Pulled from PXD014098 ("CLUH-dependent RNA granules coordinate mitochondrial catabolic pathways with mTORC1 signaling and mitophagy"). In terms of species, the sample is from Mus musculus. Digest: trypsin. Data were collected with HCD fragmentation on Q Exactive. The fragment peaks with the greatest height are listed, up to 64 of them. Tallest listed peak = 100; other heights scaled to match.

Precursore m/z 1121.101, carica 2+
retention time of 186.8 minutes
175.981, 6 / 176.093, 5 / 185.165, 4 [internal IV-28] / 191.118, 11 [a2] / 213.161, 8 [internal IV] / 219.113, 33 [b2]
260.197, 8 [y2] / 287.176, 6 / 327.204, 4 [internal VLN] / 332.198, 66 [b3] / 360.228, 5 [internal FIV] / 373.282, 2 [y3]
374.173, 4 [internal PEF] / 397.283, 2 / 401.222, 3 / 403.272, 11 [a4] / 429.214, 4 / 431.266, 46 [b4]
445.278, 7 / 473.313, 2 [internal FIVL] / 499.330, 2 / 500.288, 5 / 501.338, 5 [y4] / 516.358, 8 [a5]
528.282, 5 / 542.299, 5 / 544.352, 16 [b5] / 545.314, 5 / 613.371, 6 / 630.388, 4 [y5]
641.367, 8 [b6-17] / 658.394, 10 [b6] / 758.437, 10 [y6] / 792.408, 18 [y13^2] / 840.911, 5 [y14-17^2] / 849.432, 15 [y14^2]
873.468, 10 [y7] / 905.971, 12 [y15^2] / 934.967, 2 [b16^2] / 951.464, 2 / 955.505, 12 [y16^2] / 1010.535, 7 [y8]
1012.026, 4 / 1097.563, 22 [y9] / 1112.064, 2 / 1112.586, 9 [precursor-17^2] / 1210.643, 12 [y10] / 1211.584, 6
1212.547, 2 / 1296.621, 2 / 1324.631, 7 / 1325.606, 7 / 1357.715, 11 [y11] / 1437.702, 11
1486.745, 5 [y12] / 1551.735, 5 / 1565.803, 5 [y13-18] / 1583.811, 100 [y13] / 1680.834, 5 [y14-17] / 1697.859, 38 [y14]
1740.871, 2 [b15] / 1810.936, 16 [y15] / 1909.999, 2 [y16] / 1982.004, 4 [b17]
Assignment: AFIVLNPEFLSHDQEQLIK (0.99)
Formula: C104H161N25O30
Monoisotopic mass: 2240.1841 Da
Intensity explained: 84%
Backbone bonds with an ion: 16 of 18
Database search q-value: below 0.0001
From protein: Acyl-coenzyme A synthetase ACSM1, mitochondrial (Acsm1, Q91VA0)
Protein's organism: Mus musculus
Residues the ladder does not order: A1-F2, I18-K19